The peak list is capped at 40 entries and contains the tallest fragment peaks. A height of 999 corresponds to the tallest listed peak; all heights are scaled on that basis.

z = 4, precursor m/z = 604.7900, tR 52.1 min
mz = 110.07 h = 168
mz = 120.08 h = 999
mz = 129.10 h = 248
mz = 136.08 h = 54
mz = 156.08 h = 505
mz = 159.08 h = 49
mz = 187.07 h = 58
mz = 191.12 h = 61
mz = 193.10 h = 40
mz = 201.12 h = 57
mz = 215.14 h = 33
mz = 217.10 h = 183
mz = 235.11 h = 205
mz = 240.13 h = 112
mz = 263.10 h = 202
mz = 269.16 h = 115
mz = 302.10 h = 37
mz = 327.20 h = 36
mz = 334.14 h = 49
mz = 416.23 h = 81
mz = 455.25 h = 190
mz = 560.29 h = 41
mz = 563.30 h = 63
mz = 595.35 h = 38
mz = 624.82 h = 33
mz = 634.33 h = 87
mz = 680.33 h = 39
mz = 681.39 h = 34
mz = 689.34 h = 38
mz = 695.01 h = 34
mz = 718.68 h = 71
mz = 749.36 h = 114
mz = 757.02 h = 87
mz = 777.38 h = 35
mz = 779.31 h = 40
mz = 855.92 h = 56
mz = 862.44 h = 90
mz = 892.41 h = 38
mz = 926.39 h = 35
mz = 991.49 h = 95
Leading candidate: FDADEKGYIEEKELDAFFLH (99%)
Monoisotopic mass: 2415.1271 Da
Precursor error: +1.6 ppm
Cleavages seen: 16 of 19
Protein match: Secretagogin (SCGN, O76038)
Protein's organism: Homo sapiens
Precursor neutral mass: 2415.131 Da
What each peak is: y1 = 156.08, y2 = 269.16, y3 = 416.23, y4 = 563.30, y5 = 634.33, y6 = 749.36, y7 = 862.44, y8 = 991.49, y9^2 = 560.29, y10^2 = 624.82, y11^2 = 689.34, y14^2 = 855.92, y17^3 = 695.01, y18^3 = 718.68, y19^3 = 757.02, b2 = 263.10, b3 = 334.14, b8 = 926.39, y11-18^2 = 680.33, a2 = 235.11, int DA-28 = 159.08, int DA = 187.07, int DAD = 302.10, Imm-H = 110.07, Imm-F = 120.08, Imm-Y = 136.08

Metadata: This one is from Homo sapiens. The fragments were produced by HCD.